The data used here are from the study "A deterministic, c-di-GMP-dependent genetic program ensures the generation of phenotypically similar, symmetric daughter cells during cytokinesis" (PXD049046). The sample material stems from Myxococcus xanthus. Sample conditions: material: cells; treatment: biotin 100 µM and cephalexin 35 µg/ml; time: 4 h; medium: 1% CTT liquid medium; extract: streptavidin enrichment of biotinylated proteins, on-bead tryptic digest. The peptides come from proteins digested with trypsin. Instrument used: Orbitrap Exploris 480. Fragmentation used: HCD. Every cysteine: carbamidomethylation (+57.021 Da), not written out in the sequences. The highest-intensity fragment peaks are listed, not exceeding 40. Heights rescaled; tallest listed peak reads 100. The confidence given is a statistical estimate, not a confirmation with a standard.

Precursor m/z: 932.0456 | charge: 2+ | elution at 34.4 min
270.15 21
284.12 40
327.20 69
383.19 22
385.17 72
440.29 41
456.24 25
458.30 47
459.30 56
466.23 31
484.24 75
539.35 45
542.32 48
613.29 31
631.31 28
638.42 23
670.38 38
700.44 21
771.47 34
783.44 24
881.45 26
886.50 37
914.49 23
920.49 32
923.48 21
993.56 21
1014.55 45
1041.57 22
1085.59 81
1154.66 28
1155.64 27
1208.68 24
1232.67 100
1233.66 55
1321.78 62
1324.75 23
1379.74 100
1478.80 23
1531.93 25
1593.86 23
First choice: NVILVVEKPSELPLIAE (confidence 0.90)
Calculated monoisotopic mass: 1862.0765 Da
Explained intensity: 23%
From protein: Biosynthetic arginine decarboxylase (speA, A0A7Y4IF32)
Taxon: Myxococcus xanthus
Precursor neutral mass: 1862.077 Da
Order taken from the database: N1-I3, E7-E11, P13-L14, I15-E17
Labelled peaks: {"b3": 327.20, "b4": 440.29, "b5": 539.35, "y5": 542.32, "b6": 638.42, "b11": 1208.68, "b12": 1321.78, "y12": 1324.75, "b14": 1531.93}